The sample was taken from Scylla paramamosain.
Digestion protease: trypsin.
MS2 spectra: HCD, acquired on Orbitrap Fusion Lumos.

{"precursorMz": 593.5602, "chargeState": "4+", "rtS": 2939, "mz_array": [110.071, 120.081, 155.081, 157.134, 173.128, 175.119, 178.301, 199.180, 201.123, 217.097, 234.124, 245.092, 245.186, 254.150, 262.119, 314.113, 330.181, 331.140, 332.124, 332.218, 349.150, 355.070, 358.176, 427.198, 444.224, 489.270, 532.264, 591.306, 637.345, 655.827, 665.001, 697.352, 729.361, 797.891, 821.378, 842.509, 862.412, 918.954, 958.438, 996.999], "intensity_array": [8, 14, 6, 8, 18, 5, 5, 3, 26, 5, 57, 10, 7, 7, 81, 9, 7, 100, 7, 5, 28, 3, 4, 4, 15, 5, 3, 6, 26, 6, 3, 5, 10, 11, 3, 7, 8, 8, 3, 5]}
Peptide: ALPPGVLEHFETATRDPAFFR
Chance of being right: 99%
Formula: C110H163N29O30
Monoisotopic mass: 2370.2121 Da
Bonds covered: 10 of 20
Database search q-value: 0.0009
Neutral mass: 2370.212 Da
Specificity: one end was not made by the enzyme
Stretches of unproven order: A1-P3, G5-V6, T12-D16, P17-F20
Marked peaks:
110.071	immonium H
120.081	immonium F
157.134	a2
175.119	y1
254.150	internal PGV
532.264	y13+++
591.306	y10++
637.345	y5
655.827	y11++
665.001	y17+++
697.352	y18+++
729.361	y12++
797.891	y13++
862.412	y14++
918.954	y15++
996.999	y17++